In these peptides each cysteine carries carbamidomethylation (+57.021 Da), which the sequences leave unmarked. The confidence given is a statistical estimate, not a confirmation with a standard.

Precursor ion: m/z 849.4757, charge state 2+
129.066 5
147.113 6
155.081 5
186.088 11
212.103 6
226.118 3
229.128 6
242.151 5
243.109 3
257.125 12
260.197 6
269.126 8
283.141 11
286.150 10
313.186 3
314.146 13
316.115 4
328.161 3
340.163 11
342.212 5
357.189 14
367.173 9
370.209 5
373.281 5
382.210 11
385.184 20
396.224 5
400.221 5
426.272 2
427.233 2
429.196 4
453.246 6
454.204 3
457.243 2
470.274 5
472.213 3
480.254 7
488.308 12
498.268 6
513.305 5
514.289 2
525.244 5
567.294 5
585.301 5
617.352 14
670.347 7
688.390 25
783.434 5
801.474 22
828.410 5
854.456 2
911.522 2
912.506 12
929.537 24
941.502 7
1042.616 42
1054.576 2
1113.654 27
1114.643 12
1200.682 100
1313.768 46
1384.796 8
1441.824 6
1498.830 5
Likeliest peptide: GAAGGALSALQLAEDLLK
Confidence: 0.99
Molecular formula: C74H128N20O25; Bonds covered: 15 of 17; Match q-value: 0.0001; From protein: Cell division cycle 5-like protein (LOC113500681, A0A7E5WA39); Species: Trichoplusia ni; Neutral mass: 1696.937 Da; Order not fixed by the main ion series: G1-A2, A3-G4
Marked peaks:
147.113 → y1
260.197 → y2
373.281 → y3
488.308 → y4
617.352 → y5
688.390 → y6
801.474 → y7
929.537 → y8
1042.616 → y9
1113.654 → y10
1200.682 → y11
1313.768 → y12
1384.796 → y13
1441.824 → y14
129.066 → b2
257.125 → b4
314.146 → b5
385.184 → b6
498.268 → b7
585.301 → b8
911.522 → y8-H2O
912.506 → y8-NH3
367.173 → b6-H2O
480.254 → b7-H2O
567.294 → b8-H2O
229.128 → a4
286.150 → a5
357.189 → a6
470.274 → a7
186.088 → internal AGG
242.151 → internal LQ
313.186 → internal ALQ
316.115 → internal AED
400.221 → internal SALQ
426.272 → internal ALQL
429.196 → internal LAED

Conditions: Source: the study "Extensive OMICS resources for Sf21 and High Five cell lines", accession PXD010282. Species listed for the study: Spodoptera frugiperda and Trichoplusia ni. The sample: strain: High Five; material: cells; extract: tryptic peptides, high pH reversed-phase prefractionated; method: MaxQuant Andromeda peak list, HCD FTMS. The proteins were cleaved with trypsin. Charge deconvolution was applied to those fragments whose charge was readable.